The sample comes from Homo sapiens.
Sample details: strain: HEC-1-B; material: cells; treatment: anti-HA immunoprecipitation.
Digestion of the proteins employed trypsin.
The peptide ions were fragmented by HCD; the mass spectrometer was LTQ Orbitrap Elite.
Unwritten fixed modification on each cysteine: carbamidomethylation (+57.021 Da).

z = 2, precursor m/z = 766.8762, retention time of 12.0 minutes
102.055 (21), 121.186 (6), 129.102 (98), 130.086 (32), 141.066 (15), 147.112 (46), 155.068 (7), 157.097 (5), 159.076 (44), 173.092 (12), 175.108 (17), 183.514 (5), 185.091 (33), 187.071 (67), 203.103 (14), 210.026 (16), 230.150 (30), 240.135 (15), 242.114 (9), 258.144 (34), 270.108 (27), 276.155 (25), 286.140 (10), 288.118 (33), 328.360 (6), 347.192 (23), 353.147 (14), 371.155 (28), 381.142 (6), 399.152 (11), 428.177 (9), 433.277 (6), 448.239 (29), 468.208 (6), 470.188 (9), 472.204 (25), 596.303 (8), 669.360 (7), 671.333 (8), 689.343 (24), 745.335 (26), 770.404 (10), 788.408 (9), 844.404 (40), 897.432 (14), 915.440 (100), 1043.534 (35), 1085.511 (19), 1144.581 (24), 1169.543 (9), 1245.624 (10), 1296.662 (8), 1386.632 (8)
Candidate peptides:
  GETTTKAVD(-h2o)AETAEK (75%)
  GETTTKAVDAE(-h2o)TAEK (15%)
These differ only in where the modification sits.
Organism: Streptococcus sp.
Precursor neutral mass: 1531.738 Da
Marked peaks (top candidate):
mz,ion
147.112,y1
276.155,y2
347.192,y3
448.239,y4
745.335,y7
844.404,y8
915.440,y9
1043.534,y10
1144.581,y11
1245.624,y12
187.071,b2
288.118,b3
689.343,b7
788.408,b8
1085.511,b11
1386.632,b14
129.102,y1-H2O
130.086,y1-NH3
258.144,y2-H2O
897.432,y9-H2O
270.108,b3-H2O
371.155,b4-H2O
472.204,b5-H2O
671.333,b7-H2O
770.404,b8-H2O
159.076,a2
173.092,internal-TA
175.108,internal-TT-CO
185.091,internal-TT-H2O
203.103,internal-TT
230.150,internal-TK
399.152,internal-D(-h2o)AET
102.055,imm(E)